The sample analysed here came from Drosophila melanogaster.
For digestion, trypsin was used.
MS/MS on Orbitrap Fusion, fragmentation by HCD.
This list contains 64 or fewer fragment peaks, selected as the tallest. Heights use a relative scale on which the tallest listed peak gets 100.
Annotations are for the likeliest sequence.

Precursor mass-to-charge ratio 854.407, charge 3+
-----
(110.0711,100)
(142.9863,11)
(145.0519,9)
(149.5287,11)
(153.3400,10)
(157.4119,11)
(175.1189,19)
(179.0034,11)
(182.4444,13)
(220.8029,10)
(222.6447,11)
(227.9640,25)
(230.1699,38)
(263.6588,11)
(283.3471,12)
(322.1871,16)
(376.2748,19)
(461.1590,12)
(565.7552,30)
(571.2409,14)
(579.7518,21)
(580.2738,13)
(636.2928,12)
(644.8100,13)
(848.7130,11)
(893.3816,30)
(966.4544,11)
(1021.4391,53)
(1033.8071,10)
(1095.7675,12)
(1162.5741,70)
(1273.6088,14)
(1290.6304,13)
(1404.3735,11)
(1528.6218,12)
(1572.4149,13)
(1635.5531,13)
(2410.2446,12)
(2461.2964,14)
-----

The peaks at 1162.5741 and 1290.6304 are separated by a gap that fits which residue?
Between the peaks lies a gap of 128.0563, matching glutamine (Q), for which the residue mass is 128.0586.

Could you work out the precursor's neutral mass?
With 1.00728 as the proton mass, (m/z − 1.00728) × 3 = 2560.199 Da.

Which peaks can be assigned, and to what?
y1 = 175.1189; y2 = 322.1871; y4 = 580.2738; y8 = 966.4544; y10 = 1162.5741; y11 = 1290.6304; b5 = 893.3816; b6 = 1021.4391; b7++ = 579.7518; b8++ = 636.2928; y11-NH3 = 1273.6088; b7-NH3++ = 571.2409; imm H = 110.0711; intact tag = 230.1699

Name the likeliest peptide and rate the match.
[TMT6plex]-C[Carbamidomethyl]QSC[Carbamidomethyl]QQHLQPVAISDEEFR
Est. probability: 99%

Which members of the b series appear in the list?
b5, b6, b7 and b8.

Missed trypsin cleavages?
No.

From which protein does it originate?
Mitochondrial ribonuclease P catalytic subunit (mldr, Q9W413), residues 294 to 312.

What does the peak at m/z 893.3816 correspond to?
The ion observed at m/z 893.3816 is b5. It represents the first 5 residues (CQSCQ), charge 1+.